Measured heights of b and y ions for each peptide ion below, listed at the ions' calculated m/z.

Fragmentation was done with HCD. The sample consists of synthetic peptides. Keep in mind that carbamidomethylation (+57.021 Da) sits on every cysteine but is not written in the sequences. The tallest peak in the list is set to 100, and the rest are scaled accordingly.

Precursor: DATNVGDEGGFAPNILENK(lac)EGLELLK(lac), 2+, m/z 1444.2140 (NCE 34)
187.071 | 44 (b2); 288.119 | 35 (b3); 402.162 | 62 (b4); 501.230 | 100 (b5); 558.252 | 14 (b6);
574.345 | 23 (y4); 673.279 | 7 (b7); 744.450 | 32 (y6); 802.321 | 9 (b8); 873.493 | 16 (y7);
877.483 | 9 (y14^2); 1063.433 | 13 (b11); 1073.609 | 13 (y8); 1187.652 | 15 (y9); 1316.694 | 31 (y10);
1429.778 | 38 (y11); 1542.863 | 10 (y12); 1753.958 | 96 (y14); 1824.995 | 25 (y15)

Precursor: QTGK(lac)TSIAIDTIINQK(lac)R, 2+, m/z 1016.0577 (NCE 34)
175.119 | 15 (y1); 230.114 | 8 (b2); 287.135 | 16 (b3); 375.235 | 7 (y2); 487.251 | 5 (b4);
503.294 | 6 (y3); 588.299 | 3 (b5); 617.337 | 20 (y4); 730.421 | 20 (y5); 843.505 | 10 (y6);
944.552 | 42 (y7); 972.536 | 3 (b9); 1059.579 | 50 (y8); 1172.663 | 45 (y9); 1243.700 | 100 (y10);
1356.785 | 23 (y11); 1443.817 | 39 (y12); 1528.822 | 2 (b14); 1544.864 | 38 (y13); 1744.980 | 3 (y14);
1802.002 | 8 (y15)

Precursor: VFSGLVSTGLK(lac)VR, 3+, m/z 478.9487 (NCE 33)
175.119 | 40 (y1); 247.144 | 17 (b2); 274.187 | 26 (y2); 294.197 | 9 (y4^2); 391.198 | 7 (b4);
474.303 | 67 (y3); 504.282 | 20 (b5); 587.388 | 30 (y4); 603.350 | 5 (b6); 644.409 | 100 (y5);
745.457 | 37 (y6); 832.489 | 61 (y7); 931.557 | 12 (y8)

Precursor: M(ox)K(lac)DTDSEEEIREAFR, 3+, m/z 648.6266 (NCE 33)
175.119 | 14 (y1); 348.159 | 9 (b2); 393.224 | 3 (y3); 396.230 | 12 (y6^2); 460.751 | 5 (y7^2);
463.186 | 5 (b3); 522.267 | 3 (y4); 525.272 | 11 (y8^2); 589.794 | 4 (y9^2); 633.310 | 42 (y10^2);
690.823 | 18 (y11^2); 741.347 | 63 (y12^2); 798.860 | 100 (y13^2); 898.919 | 14 (y14^2)

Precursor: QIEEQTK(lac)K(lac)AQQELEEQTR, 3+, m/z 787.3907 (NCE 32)
175.119 | 100 (y1); 242.150 | 10 (b2); 267.138 | 2 (y4^2); 276.167 | 19 (y2); 371.193 | 2 (b3);
388.201 | 10 (y6^2); 404.225 | 14 (y3); 500.235 | 4 (b4); 533.268 | 16 (y4); 565.290 | 7 (b8^2);
600.809 | 7 (b9^2); 628.294 | 12 (b5); 662.310 | 44 (y5); 729.341 | 9 (b6); 775.394 | 29 (y6);
793.389 | 4 (b12^2); 816.415 | 5 (y12^2); 904.437 | 35 (y7); 929.457 | 11 (b7); 1032.496 | 45 (y8);
1129.573 | 3 (b8); 1160.554 | 25 (y9); 1231.591 | 18 (y10); 1328.669 | 6 (b10); 1431.707 | 11 (y11)

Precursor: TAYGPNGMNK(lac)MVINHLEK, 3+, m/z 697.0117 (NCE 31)
147.113 | 37 (y1); 173.092 | 100 (b2); 263.653 | 2 (y4^2); 276.155 | 29 (y2); 320.674 | 1 (y5^2);
336.155 | 17 (b3); 389.239 | 21 (y3); 393.177 | 11 (b4); 426.751 | 5 (y7^2); 492.271 | 3 (y8^2);
526.298 | 26 (y4); 592.329 | 12 (y9^2); 619.271 | 4 (b11^2); 640.341 | 42 (y5); 649.350 | 2 (y10^2);
661.294 | 5 (b7); 714.871 | 4 (y11^2); 743.381 | 40 (y12^2); 753.425 | 36 (y6); 800.403 | 6 (y13^2);
848.929 | 2 (y14^2); 852.494 | 36 (y7); 906.377 | 8 (b9); 907.440 | 4 (b16^2); 983.534 | 21 (y8);
1183.650 | 12 (y9); 1297.693 | 7 (y10); 1485.755 | 1 (y12)

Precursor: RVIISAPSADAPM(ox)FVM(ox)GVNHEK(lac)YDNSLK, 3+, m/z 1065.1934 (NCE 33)
147.113 | 18 (y1); 256.177 | 2 (b2); 260.197 | 11 (y2); 347.229 | 10 (y3); 369.261 | 5 (b3);
412.753 | 1 (b8^2); 448.272 | 1 (b9^2); 461.272 | 25 (y4); 482.345 | 11 (b4); 505.785 | 6 (b10^2);
541.304 | 10 (b11^2); 569.377 | 7 (b5); 576.299 | 11 (y5); 589.830 | 6 (b12^2); 603.293 | 8 (y9^2);
640.414 | 46 (b6); 660.315 | 6 (y10^2); 663.348 | 5 (b13^2); 709.849 | 2 (y11^2); 736.882 | 4 (b14^2);
737.467 | 1 (b7); 738.360 | 8 (y12^2); 739.362 | 16 (y6); 811.878 | 6 (y13^2); 824.499 | 6 (b8);
861.412 | 2 (y14^2); 895.536 | 8 (b9); 934.946 | 2 (y15^2); 939.478 | 15 (y7); 1010.563 | 100 (b10);
1056.990 | 4 (y17^2); 1068.521 | 16 (y8); 1081.600 | 97 (b11); 1092.509 | 2 (y18^2); 1128.051 | 3 (b21^2);
1178.653 | 1 (b12); 1205.580 | 13 (y9); 1228.109 | 2 (b22^2); 1277.583 | 4 (y22^2); 1319.623 | 18 (y10);
1325.688 | 6 (b13); 1367.154 | 2 (b24^2); 1418.691 | 3 (y11); 1469.702 | 1 (y26^2); 1472.757 | 4 (b14);
1475.713 | 16 (y12); 1571.825 | 5 (b15); 1622.748 | 8 (y13); 1718.860 | 1 (b16); 1721.816 | 3 (y14)

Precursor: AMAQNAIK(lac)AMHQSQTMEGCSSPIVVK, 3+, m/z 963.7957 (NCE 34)
147.113 | 27 (y1); 173.128 | 9 (y3^2); 203.085 | 100 (b2); 246.181 | 33 (y2); 274.122 | 27 (b3);
345.250 | 34 (y3); 402.181 | 10 (b4); 516.224 | 12 (b5); 555.386 | 65 (y5); 587.261 | 19 (b6);
642.419 | 19 (y6); 684.332 | 4 (b12^2); 700.345 | 5 (b7); 729.451 | 22 (y7); 946.503 | 12 (y9);
971.498 | 2 (b9); 1239.597 | 3 (b11)

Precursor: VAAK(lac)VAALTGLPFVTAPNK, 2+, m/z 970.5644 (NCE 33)
147.113 | 7 (y1); 171.113 | 20 (b2); 242.150 | 16 (b3); 261.156 | 8 (y2); 358.208 | 92 (y3);
429.246 | 30 (y4); 442.266 | 91 (b4); 530.293 | 40 (y5); 541.334 | 21 (b5); 612.372 | 18 (b6);
629.362 | 19 (y6); 629.364 | 19 (y12^2); 683.409 | 15 (b7); 796.493 | 11 (b8); 873.483 | 100 (y8);
897.540 | 6 (b9); 986.567 | 15 (y9); 1043.588 | 53 (y10); 1144.636 | 80 (y11); 1257.720 | 42 (y12);
1328.757 | 47 (y13); 1399.794 | 78 (y14); 1498.863 | 34 (y15)

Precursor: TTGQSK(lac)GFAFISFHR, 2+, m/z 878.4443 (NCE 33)
175.119 | 43 (y1); 203.103 | 23 (b2); 312.178 | 17 (y2); 388.183 | 11 (b4); 459.246 | 6 (y3);
546.278 | 44 (y4); 659.362 | 20 (y5); 777.397 | 5 (y13^2); 806.431 | 30 (y6); 877.468 | 46 (y7);
1024.536 | 23 (y8); 1081.558 | 100 (y9); 1281.674 | 28 (y10); 1368.706 | 50 (y11); 1553.786 | 10 (y13)

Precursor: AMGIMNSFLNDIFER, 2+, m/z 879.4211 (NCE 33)
175.119 | 86 (y1); 203.085 | 46 (b2); 260.106 | 100 (b3); 304.162 | 14 (y2); 451.230 | 59 (y3);
564.314 | 36 (y4); 679.341 | 24 (y5); 793.384 | 86 (y6)

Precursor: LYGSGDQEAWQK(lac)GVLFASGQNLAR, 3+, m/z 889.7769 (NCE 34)
175.119 | 23 (y1); 246.156 | 9 (y2); 277.155 | 8 (b2); 334.176 | 3 (b3); 359.240 | 4 (y3);
373.201 | 1 (y7^2); 421.208 | 2 (b4); 473.283 | 8 (y4); 482.254 | 2 (y9^2); 593.257 | 3 (b6);
601.342 | 7 (y5); 658.363 | 37 (y6); 718.328 | 10 (b12^2); 721.315 | 4 (b7); 745.395 | 67 (y7);
746.839 | 6 (b13^2); 796.373 | 1 (b14^2); 816.432 | 80 (y8); 850.358 | 8 (b8); 921.395 | 15 (b9);
963.501 | 100 (y9); 1076.585 | 70 (y10); 1107.474 | 12 (b10); 1175.653 | 7 (y11); 1232.675 | 32 (y12);
1235.533 | 15 (b11); 1432.791 | 9 (y13); 1435.649 | 3 (b12); 1492.670 | 7 (b13); 1591.739 | 2 (b14)